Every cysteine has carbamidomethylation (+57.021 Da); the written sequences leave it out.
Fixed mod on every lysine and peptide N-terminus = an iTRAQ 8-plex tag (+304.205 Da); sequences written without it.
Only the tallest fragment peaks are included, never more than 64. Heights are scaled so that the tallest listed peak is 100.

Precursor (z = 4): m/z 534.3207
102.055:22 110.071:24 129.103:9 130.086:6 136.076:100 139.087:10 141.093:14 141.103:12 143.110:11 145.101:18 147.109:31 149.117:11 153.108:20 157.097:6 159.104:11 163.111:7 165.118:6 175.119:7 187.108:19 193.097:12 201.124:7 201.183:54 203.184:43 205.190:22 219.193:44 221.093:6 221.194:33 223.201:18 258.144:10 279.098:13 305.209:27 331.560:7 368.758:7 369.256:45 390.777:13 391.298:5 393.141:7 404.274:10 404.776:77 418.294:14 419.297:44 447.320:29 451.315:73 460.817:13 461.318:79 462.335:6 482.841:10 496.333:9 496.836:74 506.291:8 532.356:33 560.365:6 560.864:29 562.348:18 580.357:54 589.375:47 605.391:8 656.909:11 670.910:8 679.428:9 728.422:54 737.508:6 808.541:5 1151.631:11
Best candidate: KALAAGGYDVEK (prob. 99%)
Monoisotopic mass: 2133.2562 Da; Backbone bonds with an ion: 11 of 11; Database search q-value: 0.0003; Species: Capra hircus
Interpreted peaks:
immonium Y	136.08
b3++	461.32
b2++	404.78
b4++	496.84
y1	451.32
b9++	728.42
y2	580.36
b7++	589.38
b1++	369.26
b5++	532.36
b6++	560.86
cleaved tag	305.21
immonium E	102.06
y2-H2O	562.35
int YD	279.10
y3	679.43
b8++	670.91
b1	737.51
b2	808.54

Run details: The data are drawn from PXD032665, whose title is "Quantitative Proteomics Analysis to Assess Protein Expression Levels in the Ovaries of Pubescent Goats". Source organism: Capra hircus. The study compares ovarian protein abundance between prepubertal and pubertal goats of an indigenous breed to find proteins linked to puberty onset. Left ovaries from three prepubertal and three pubertal goats were labelled with iTRAQ, pooled and analysed together by LC-MS/MS. Recorded for this sample: strain: Anhui white goat; material: ovary; itraq mix: prepubertal and pubertal ovaries. The protease used was trypsin. Tandem mass spectra were obtained on Q Exactive HF.